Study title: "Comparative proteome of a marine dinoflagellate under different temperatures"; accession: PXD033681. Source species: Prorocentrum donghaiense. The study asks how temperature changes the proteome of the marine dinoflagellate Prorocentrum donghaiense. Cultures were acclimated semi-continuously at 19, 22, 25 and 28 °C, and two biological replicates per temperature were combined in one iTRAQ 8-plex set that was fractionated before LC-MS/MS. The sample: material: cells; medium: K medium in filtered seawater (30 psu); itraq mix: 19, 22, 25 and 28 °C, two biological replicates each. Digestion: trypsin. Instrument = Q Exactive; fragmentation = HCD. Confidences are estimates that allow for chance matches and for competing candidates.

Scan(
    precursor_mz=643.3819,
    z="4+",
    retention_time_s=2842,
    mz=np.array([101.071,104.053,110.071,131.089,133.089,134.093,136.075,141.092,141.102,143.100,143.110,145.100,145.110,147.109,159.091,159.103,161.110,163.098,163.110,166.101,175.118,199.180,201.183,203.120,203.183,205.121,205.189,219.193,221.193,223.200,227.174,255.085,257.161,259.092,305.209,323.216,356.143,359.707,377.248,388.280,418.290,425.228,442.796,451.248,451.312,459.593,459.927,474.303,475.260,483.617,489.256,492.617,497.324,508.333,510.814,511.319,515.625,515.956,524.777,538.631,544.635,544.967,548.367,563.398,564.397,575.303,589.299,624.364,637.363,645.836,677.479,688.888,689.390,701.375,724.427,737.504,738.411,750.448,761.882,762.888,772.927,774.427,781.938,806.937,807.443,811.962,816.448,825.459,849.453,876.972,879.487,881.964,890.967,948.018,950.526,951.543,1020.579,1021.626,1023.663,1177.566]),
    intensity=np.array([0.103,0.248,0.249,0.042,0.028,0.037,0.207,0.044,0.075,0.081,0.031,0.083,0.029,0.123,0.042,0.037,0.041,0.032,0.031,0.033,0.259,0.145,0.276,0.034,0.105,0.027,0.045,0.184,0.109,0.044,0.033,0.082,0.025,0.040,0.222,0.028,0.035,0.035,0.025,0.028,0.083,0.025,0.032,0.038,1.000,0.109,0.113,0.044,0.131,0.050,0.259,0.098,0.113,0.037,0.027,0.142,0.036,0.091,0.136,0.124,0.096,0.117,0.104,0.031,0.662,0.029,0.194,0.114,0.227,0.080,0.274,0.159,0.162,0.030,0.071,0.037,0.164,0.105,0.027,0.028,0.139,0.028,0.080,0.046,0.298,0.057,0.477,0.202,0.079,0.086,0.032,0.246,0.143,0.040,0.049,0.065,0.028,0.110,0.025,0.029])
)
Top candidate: [iTRAQ8plex]-K[iTRAQ8plex]FHPEEVSSMILLK[iTRAQ8plex] - confident
Elemental formula: C97[13C]21H196N27[15N]3O30S; Theoretical neutral mass: 2569.5070 Da; Error: -3.3 ppm; Explained intensity: 49%; Backbone bonds with an ion: 12 of 13; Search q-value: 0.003; Precursor neutral mass: 2569.498 Da
Peak annotations:
y1: 451.312
y2: 564.397
y3: 677.479
b1: 737.504
b2++: 442.796
b3: 1021.626
b3++: 511.319
b5++: 624.364
b6++: 688.888
b6+++: 459.593
b7++: 738.411
b7+++: 492.617
b8++: 781.938
b9++: 825.459
b10++: 890.967
b8-H2O++: 772.927
b9-H2O++: 816.448
b10-H2O++: 881.964
IL-CO internal: 199.180
IL internal: 227.174
EE internal: 259.092
PEE internal: 356.143
immonium M: 104.053
immonium H: 110.071
whole tag: 305.209
b6+++ isotope: 459.927
b6++ isotope: 689.390